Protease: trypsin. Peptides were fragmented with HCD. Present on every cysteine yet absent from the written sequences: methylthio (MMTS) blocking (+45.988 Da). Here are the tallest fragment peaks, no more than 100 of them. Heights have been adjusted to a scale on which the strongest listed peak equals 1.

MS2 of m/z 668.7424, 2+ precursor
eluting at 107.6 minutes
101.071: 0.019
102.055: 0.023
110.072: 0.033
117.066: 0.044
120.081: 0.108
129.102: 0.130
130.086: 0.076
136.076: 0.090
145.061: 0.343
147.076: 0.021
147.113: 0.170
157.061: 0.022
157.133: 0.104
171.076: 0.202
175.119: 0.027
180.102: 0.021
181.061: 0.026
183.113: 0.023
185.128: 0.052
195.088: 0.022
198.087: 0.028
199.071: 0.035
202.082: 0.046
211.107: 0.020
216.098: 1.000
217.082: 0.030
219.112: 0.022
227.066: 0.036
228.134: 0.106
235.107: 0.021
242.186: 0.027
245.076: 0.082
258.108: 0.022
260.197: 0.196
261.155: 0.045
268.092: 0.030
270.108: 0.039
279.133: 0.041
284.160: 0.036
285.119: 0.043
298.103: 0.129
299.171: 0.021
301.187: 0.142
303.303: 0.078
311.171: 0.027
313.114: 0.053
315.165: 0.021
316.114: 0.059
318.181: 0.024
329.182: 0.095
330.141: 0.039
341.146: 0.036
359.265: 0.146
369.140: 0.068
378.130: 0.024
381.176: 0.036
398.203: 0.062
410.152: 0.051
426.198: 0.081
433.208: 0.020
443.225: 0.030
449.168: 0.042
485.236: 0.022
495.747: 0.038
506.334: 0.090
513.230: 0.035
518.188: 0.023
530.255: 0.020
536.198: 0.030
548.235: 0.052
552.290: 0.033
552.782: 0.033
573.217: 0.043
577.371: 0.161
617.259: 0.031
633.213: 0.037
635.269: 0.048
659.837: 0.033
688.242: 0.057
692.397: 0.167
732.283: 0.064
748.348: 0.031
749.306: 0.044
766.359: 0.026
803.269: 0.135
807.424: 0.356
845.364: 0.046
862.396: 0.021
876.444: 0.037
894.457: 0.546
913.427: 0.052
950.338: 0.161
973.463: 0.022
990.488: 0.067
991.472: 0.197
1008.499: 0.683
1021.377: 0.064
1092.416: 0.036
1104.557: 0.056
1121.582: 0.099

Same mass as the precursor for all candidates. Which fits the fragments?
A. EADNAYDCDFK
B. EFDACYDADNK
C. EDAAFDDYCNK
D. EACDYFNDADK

C

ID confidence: very strong
Peaks accounted for:
- a1, 102.055
- imm F, 120.081
- y1-H2O, 129.102
- y1-NH3, 130.086
- imm Y, 136.076
- y1, 147.113
- a2, 217.082
- b2-H2O, 227.066
- b2, 245.076
- y2, 261.155
- b3-H2O, 298.103
- b3, 316.114
- b4-H2O, 369.140
- y3, 410.152
- y4, 573.217
- y5, 688.242
- y6, 803.269
- y7, 950.338
- y8, 1021.377
- y9, 1092.416